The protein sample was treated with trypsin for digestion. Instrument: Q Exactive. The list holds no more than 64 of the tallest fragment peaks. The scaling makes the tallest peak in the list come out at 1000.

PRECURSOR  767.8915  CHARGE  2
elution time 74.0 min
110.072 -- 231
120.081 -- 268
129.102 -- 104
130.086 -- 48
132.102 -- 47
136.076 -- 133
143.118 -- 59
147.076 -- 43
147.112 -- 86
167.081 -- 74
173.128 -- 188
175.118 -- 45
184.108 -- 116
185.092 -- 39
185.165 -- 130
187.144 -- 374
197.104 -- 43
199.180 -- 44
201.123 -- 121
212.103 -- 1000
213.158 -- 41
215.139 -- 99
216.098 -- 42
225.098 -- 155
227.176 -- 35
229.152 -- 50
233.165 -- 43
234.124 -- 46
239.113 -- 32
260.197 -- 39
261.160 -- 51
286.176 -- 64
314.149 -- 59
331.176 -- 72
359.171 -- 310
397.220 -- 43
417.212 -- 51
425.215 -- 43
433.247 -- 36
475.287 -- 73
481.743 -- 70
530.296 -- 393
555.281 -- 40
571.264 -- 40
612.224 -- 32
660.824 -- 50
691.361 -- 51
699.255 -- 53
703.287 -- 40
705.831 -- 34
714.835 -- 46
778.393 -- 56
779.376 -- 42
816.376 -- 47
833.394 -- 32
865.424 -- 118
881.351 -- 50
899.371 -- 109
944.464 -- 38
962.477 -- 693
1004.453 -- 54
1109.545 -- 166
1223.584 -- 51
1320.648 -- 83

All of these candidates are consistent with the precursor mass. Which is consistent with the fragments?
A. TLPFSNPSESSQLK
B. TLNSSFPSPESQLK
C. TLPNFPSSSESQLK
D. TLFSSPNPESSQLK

C. b and y ions matched to peaks: 9 for A, 6 for B, 14 for C and 7 for D.

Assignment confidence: near certain, 99%
Peaks accounted for: 120.081 = imm. F, 129.102 = y1-H2O, 130.086 = y1-NH3, 147.112 = y1, 187.144 = a2, 215.139 = b2, 260.197 = y2, 359.171 = int(PNF), 475.287 = y4, 481.743 = y9++, 555.281 = y10++, 660.824 = y12++, 691.361 = y6, 778.393 = y7, 865.424 = y8, 944.464 = y9-H2O, 962.477 = y9, 1109.545 = y10, 1223.584 = y11, 1320.648 = y12